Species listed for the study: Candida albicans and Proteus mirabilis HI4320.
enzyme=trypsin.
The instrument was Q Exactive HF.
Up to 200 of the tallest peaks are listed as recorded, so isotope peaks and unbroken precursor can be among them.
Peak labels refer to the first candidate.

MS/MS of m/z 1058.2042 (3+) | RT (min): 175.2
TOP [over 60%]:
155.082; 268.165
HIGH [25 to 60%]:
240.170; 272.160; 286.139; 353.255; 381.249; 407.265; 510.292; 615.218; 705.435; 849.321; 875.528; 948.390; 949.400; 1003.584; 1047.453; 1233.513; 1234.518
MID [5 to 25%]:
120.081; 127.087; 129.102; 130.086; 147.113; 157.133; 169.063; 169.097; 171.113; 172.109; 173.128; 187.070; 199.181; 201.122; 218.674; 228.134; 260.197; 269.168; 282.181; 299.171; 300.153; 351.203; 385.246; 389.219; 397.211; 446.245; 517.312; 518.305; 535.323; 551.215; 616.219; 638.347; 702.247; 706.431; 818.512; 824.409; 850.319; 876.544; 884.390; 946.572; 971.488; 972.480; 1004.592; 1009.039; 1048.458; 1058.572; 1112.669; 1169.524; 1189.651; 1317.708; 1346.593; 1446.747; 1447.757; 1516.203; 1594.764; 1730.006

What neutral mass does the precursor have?
3171.591 Da; that is (m/z − 1.00728) times 3.

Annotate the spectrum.
120.081 imm. F, 127.087 PG-CO internal, 129.102 y1-H2O, 130.086 y1-NH3, 147.113 y1, 155.082 PG internal, 171.113 VA internal, 187.070 AD internal, 228.134 GLG internal, 260.197 y2, 268.165 y4^2, 286.139 VAD internal, 299.171 GIQ internal, 300.153 ADI internal, 381.249 IPGL internal, 389.219 IQF internal, 407.265 y3, 510.292 PGLIE internal, 517.312 y4-H2O, 518.305 y4-NH3, 535.323 y4, 615.218 b5, 616.219 b5+i, 702.247 b6, 705.435 y6, 818.512 y7, 849.321 b7, 850.319 b7+i, 875.528 y8, 884.390 b8-CH4SO, 946.572 y9, 948.390 b8, 949.400 b8+i, 1003.584 y10, 1004.592 y10+i, 1047.453 b9, 1048.458 b9+i, 1169.524 b24-NH3^2, 1189.651 y12, 1233.513 b11, 1234.518 b11+i, 1317.708 y14, 1346.593 b12, 1446.747 y15, 1447.757 y15+i

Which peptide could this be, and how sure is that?
M(ox)DSHQSFVVADIPGLIEGAADGAGLGIQFLK
Conf.: 0.99

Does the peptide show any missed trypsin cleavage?
Zero.

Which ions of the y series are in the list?
y1, y2, y3, y4, y6, y7, y8, y9, y10, y12, y14 and y15.

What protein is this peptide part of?
GTPase Obg (obg, B4F2A8, Proteus mirabilis), residues 203 to 233.

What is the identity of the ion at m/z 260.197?
The peak at m/z 260.197 belongs to y2, i.e. the last 2 residues (LK), charge 1+.